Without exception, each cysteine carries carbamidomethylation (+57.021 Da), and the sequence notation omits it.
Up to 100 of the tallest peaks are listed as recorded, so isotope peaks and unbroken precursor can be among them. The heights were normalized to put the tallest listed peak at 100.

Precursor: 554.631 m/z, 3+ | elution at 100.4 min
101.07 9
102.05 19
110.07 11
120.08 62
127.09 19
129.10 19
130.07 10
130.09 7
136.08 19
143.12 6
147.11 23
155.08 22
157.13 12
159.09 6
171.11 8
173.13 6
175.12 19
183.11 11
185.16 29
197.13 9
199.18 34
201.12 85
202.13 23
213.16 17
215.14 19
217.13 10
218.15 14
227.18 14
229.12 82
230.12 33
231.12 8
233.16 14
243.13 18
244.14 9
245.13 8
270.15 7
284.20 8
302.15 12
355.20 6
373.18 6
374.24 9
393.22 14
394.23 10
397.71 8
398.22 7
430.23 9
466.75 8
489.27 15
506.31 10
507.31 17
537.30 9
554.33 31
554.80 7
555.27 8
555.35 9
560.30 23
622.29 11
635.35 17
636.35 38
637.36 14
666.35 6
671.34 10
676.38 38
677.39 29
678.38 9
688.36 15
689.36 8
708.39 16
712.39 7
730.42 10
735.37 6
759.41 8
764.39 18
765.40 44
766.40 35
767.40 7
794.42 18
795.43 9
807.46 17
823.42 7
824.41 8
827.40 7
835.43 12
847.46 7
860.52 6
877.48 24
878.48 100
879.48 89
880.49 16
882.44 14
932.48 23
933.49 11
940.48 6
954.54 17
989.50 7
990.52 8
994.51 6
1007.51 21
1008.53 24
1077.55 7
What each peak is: 147.11 y1, 374.24 y4, 489.27 y5, 560.30 y6, 688.36 y7, 835.43 y8, 932.48 y9, 466.75 y9²⁺, 213.16 b2, 129.10 y1-H2O, 130.09 y1-NH3, 671.34 y7-NH3, 712.39 b7-H2O, 185.16 a2, 101.07 Imm-Q, 102.05 Imm-E, 120.08 Imm-F, 689.36 y7 iso1, 933.49 y9 iso1
Top candidate: VLSSIETPFQAN(deam)GGLK
Confidence: 98%
Modified residues: deamidation on N12
Elemental formula: C74H120N18O25
Calculated monoisotopic mass: 1660.8672 Da
Backbone bonds with an ion: 8 of 15
Stretches of unproven order: V1-L2, S3-T7, G13-L15

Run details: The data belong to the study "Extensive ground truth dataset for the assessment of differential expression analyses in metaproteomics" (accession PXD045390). Digestion enzyme: trypsin. Recorded with HCD fragmentation (instrument: Orbitrap Exploris 480).